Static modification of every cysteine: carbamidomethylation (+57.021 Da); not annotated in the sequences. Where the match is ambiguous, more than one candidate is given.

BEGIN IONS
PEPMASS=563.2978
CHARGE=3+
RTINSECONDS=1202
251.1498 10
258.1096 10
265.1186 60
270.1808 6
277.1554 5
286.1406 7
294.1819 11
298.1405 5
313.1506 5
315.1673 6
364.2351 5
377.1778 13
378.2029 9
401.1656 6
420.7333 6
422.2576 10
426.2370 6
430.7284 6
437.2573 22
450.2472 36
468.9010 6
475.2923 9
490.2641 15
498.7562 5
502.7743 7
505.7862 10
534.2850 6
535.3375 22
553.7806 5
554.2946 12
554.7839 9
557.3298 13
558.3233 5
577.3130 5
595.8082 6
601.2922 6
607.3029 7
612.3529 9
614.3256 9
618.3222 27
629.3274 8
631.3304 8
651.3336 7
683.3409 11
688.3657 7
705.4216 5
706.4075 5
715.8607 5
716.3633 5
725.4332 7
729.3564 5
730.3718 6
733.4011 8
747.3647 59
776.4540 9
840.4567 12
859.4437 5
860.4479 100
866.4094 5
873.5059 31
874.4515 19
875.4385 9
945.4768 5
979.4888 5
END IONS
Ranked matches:
  TSKSPQLAGEMPAELK with an M+1 precursor (30%)
  LAYAAEAGLVDRADPR (15%)
Different peptides fit this precursor.
Measured neutral mass: 1686.872 Da (M+1 peak)
Peak annotations under the best match: 315.1673 is b6++, 557.3298 is y5, 629.3274 is b6, 688.3657 is y6, 945.4768 is y9

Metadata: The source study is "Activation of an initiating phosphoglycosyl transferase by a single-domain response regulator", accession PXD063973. The sample was sourced from Myxococcus xanthus DK 1622. Recorded for this sample: strain: DK1622 background; material: cells. The peptides result from digestion with trypsin. The spectra come from Orbitrap Exploris 480, and fragmentation was by HCD.